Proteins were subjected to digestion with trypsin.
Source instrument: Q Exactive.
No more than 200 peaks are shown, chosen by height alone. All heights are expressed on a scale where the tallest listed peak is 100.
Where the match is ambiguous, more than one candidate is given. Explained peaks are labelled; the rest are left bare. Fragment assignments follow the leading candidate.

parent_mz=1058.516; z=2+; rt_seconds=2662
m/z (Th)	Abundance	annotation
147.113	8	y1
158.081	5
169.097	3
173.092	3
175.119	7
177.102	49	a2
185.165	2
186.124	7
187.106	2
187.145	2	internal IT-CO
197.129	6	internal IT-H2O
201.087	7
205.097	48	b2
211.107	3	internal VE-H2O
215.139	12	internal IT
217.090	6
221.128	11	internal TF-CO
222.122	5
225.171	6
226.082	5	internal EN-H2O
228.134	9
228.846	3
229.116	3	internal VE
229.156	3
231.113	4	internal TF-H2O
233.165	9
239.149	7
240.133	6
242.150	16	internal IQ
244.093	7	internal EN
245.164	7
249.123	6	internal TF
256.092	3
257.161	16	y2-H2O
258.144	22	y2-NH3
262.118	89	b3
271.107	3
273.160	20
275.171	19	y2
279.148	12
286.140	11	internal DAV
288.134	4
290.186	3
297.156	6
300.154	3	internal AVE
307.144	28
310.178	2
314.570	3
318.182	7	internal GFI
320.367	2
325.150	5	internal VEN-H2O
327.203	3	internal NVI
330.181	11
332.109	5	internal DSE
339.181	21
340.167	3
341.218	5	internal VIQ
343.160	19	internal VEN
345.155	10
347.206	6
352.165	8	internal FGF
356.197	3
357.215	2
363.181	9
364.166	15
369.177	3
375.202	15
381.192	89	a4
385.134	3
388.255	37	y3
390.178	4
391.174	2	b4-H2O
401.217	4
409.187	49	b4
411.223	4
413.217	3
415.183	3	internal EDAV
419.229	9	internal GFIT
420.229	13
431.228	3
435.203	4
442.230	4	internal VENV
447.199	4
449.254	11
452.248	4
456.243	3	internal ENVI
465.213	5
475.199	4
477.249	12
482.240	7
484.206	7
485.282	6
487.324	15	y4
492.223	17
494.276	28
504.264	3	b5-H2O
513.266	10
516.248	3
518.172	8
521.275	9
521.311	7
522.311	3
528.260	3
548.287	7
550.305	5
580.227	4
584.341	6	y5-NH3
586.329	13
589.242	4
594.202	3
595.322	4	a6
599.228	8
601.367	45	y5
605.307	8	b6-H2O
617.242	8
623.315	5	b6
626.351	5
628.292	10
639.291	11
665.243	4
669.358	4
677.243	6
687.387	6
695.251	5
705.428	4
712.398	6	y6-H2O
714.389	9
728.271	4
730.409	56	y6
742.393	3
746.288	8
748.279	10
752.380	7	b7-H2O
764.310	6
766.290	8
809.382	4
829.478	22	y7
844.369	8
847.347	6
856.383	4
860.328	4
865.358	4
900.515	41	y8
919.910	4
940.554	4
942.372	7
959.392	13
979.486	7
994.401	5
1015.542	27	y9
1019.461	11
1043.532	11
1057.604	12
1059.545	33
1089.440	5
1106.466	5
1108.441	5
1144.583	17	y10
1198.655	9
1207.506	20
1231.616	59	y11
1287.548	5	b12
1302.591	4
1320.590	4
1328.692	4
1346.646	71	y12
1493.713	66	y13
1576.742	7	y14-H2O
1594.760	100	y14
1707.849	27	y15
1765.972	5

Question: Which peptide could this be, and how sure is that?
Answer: GFGFITFDSEDAVENVIQK
Confidence: high

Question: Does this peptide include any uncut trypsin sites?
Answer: No.

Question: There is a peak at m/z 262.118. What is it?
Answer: m/z 262.118 = b3; the first 3 residues (GFG), charge 1+.